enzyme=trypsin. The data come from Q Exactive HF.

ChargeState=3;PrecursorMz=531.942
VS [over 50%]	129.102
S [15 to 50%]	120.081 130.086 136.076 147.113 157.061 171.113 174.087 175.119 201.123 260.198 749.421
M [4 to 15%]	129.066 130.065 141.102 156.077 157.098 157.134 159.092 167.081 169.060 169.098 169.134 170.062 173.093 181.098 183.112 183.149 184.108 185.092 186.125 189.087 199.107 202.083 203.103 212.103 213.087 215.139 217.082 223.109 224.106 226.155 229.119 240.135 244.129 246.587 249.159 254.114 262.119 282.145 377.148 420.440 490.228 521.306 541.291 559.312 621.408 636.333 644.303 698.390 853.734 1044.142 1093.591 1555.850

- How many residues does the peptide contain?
  The peptide is 14 residues long.

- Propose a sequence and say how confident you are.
  NSPTTSEKLDFNIK [very strong, 99%]

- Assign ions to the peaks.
  imm(F): 120.08
y1-H2O: 129.10
y1-NH3: 130.09
y1: 147.11
a2: 174.09
b2: 202.08
y2: 260.20
internal DFN: 377.15
internal LDFN: 490.23
y4: 521.31
y5: 636.33
y6: 749.42
y9: 1093.59

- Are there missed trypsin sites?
  1 altogether: after K8.